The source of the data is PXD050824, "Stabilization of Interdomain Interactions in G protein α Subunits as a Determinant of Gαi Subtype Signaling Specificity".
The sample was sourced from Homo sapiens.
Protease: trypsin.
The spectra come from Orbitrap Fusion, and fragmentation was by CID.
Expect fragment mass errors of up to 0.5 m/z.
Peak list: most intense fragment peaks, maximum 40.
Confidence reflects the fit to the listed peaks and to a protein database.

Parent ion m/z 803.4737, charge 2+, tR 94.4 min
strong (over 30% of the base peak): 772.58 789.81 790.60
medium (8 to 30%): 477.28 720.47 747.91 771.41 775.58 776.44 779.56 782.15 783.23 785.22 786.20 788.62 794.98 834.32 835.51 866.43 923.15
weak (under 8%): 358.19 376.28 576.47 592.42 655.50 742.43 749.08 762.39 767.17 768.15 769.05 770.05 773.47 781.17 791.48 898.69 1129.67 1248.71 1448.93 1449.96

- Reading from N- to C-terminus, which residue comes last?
  Lysine [K].

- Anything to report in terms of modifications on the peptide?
  Affirmative: a TMT 6/10/11-plex tag on the N-terminus and a TMT 6/10/11-plex tag on K10.

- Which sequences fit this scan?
  1. (+229.16)-QSFQNPVVTK(+229.16): very strong, 99%

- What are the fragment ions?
  772.58 y5 | 834.32 b5 | 720.47 b4 | 835.51 b5 13C | 477.28 y2 | 1129.67 b8 | 1248.71 y9 | 576.47 y3 | 592.42 b3 | 376.28 y1 | 773.47 y5 13C

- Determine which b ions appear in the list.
  b3, b4, b5 and b8.